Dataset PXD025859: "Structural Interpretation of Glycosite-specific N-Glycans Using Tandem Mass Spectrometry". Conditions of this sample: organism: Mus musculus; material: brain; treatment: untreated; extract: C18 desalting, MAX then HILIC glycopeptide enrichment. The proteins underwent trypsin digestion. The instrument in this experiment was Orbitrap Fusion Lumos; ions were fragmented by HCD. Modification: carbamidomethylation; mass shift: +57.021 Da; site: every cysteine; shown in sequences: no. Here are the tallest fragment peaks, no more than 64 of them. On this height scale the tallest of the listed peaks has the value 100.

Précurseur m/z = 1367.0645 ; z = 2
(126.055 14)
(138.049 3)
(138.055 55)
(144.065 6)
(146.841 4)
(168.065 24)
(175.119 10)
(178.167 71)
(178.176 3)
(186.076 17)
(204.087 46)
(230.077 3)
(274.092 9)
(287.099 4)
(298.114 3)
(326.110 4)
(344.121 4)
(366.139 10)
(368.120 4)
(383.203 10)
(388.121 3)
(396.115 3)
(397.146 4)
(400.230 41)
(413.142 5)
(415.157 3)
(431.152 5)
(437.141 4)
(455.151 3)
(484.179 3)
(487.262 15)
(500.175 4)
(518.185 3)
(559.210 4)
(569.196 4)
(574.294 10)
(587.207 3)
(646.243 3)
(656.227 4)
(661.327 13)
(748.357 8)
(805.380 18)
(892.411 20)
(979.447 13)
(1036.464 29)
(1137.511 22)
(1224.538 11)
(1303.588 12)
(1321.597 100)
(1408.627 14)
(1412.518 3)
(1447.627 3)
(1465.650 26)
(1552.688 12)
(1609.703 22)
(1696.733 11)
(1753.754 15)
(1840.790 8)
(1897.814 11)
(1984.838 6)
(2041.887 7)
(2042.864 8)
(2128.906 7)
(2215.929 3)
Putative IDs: {"GGGGN[Deamidated]SSSSGSGSGSGSGSPSTGSSGSSSSPGAR": 0.65}
Fragment ions: y1 = 175.119, y4 = 400.230, y5 = 487.262, y6 = 574.294, y7 = 661.327, y8 = 748.357, y9 = 805.380, y10 = 892.411, y11 = 979.447, y12 = 1036.464, y13 = 1137.511, y14 = 1224.538, y15 = 1321.597, y16 = 1408.627, y17 = 1465.650, y18 = 1552.688, y19 = 1609.703, y20 = 1696.733, y21 = 1753.754, y22 = 1840.790, y23 = 1897.814, y24 = 1984.838, y26 = 2128.906, y27 = 2215.929, b5 = 344.121, b6 = 431.152, b7 = 518.185, b19 = 1412.518, y4-NH3 = 383.203, y15-H2O = 1303.588, y17-H2O = 1447.627, b5-H2O = 326.110, b6-H2O = 413.142, b7-H2O = 500.175, b8-H2O = 587.207, int(GGN[Deamidated]) = 230.077, int(GGGN[Deamidated]) = 287.099